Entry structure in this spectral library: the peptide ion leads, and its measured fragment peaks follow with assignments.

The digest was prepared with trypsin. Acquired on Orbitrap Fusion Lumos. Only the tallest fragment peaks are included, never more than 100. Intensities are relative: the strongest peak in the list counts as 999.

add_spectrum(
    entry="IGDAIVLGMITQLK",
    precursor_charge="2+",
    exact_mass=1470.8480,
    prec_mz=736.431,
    m_z=[120.081,129.102,130.086,141.102,143.117,147.113,154.159,157.133,159.076,169.097,171.113,185.128,185.165,187.071,189.068,197.128,199.180,207.112,213.160,214.155,215.138,216.098,227.176,230.113,239.175,242.149,244.092,252.134,260.196,270.144,270.181,284.196,286.139,300.155,302.152,311.171,312.153,329.181,343.159,343.198,354.201,357.176,371.229,388.254,399.222,401.221,403.199,411.222,424.256,425.238,428.250,442.265,456.242,470.261,480.279,489.302,498.277,513.248,514.311,516.286,524.307,531.260,541.334,551.320,555.347,569.329,577.316,597.342,602.387,609.308,616.349,626.331,627.313,644.342,710.418,724.384,725.406,726.392,729.423,733.427,739.417,743.411,757.420,773.428,790.448,838.484,856.498,871.457,885.516,903.531,970.525,985.580,1002.600,1071.573,1115.681,1142.615,1186.724,1301.744,1358.760,1359.787],
    y=[42,39,34,40,19,67,18,62,17,54,87,85,65,34,21,42,28,38,71,30,23,28,25,100,50,27,256,34,103,55,55,117,621,98,134,91,84,487,75,94,70,945,109,151,72,80,77,108,57,200,121,401,298,270,37,479,65,44,55,28,85,79,102,48,25,172,22,35,163,29,43,55,38,153,16,43,18,26,18,129,22,66,76,21,997,19,50,107,20,894,45,31,999,65,228,41,72,23,29,28],
    ion=["","y1-18","y1-17","","a2","y1","","int(AI-28)","int(DA-28)","","b2","int(AI)","int(IV-28)","int(DA)","int(GM)","int(IT-18)","","","int(IV)","int(QL-28)","int(IT)","","","int(TQ)","","int(QL)","int(GDA)","","y2","","int(VLG)","int(AIV)","b3","int(DAI)","int(LGM)","","","a4","","int(ITQ)","","b4","y3-17","y3","int(DAIV)","int(VLGM)","int(GMIT)","","","","","a5","","b5","","y4","","","","","","","a6","b6-18","","b6","","","y5","","","","","","","","","","","y6","","","","y7-17","y7","","","","y8-18","y8","","y9-17","y9","","y10","","y11","y12","y13",""]
)
Confidence in the match: confident

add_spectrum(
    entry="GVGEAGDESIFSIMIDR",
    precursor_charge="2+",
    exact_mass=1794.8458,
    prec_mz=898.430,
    m_z=[102.055,112.086,116.070,120.080,129.066,129.102,141.066,153.836,155.118,157.097,159.076,170.044,173.055,175.119,183.113,186.088,187.071,195.113,199.072,201.087,212.103,213.086,213.123,214.118,217.081,240.098,240.133,241.083,241.117,244.093,245.076,258.107,273.119,280.129,286.137,290.145,297.155,302.098,312.155,315.129,315.167,325.151,343.160,355.125,368.194,369.179,371.118,373.136,386.202,396.187,403.228,412.147,414.198,430.159,442.156,455.504,484.201,517.242,530.295,534.269,537.229,542.174,555.238,559.208,568.236,586.248,610.209,628.222,647.353,697.278,734.384,741.304,759.307,784.315,791.335,802.336,864.437,881.452,889.936,994.538,1081.567,1192.601,1210.609,1325.633,1364.664,1382.659,1436.679,1453.696,1639.753],
    y=[38,14,13,20,22,346,29,11,36,160,79,37,27,391,37,16,365,13,14,53,15,31,31,224,21,15,22,21,73,110,38,205,44,58,46,108,30,34,63,45,80,52,82,53,56,50,27,46,108,29,149,51,36,46,35,17,21,35,23,328,20,15,19,15,42,17,20,16,156,21,455,24,14,21,15,19,25,999,24,402,666,114,525,318,29,909,25,637,108],
    ion=["immonium E","immonium R-17","","immonium F","int(AG)","a2","","","","b2","int(GE-28)","","int(GD)","y1","","","int(GE)","","int(ES-18)","int(EA)","","","","b3","int(ES)","int(GEA-18)","","","","int(AGD)","int(DE)","int(GEA)","y2-17","","int(VGE)","y2","","int(GDE)","","int(GEAG)","a4","b4-18","b4","","","","","int(EAGD)","y3-17","b5-18","y3","","b5","","","","","y4-17","","y4","","","","","b7-18","b7","","","y5","b8-18","y6","","","b9-18","","","","y7","","y8","y9","y10-18","y10","y11","","y12","y13-17","y13","y15"]
)
Confidence in the match: confident

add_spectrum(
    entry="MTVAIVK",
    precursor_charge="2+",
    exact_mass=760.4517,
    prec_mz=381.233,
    m_z=[104.053,110.071,112.076,120.081,129.091,129.102,130.086,132.047,133.042,143.118,147.113,155.117,157.097,157.133,159.095,160.079,170.061,171.113,173.128,175.119,176.898,183.113,183.149,185.128,185.164,187.089,196.144,201.103,201.123,205.100,209.031,211.108,213.160,215.084,224.139,227.043,227.139,228.170,232.112,233.095,239.149,239.175,241.166,246.181,254.149,272.160,282.145,282.178,284.196,314.152,315.682,332.166,355.270,357.250,359.264,367.233,371.227,383.265,385.243,395.228,403.199,420.219,430.302,453.210,456.316,466.307,484.314,529.370,533.303,612.413,630.421,640.402],
    y=[999,44,138,21,17,286,189,13,18,47,470,37,21,129,28,974,33,125,212,13,11,92,49,160,57,29,160,20,292,405,25,17,37,167,75,14,18,106,27,159,15,95,43,702,64,851,66,22,419,74,19,34,29,125,256,84,50,42,304,34,47,79,523,22,19,23,29,481,57,15,491,58],
    ion=["immonium M","","","","","y1-18","y1-17","","","int(VA-28)","y1","","","int(AI-28)","","","","int(VA)","int(TV-28)","","","int(TV-18)","","int(AI)","int(IV-28)","","","","int(TV)","a2","","","int(IV)","b2-18","","","","y2-18","","b2","","","","y2","int(TVA-18)","int(TVA)","","","int(VAI)","b3-18","","b3","","","y3","","","int(VAIV)","int(TVAI)","","b4","","y4","","","","","y5","","y6-18","y6",""]
)
Confidence in the match: confident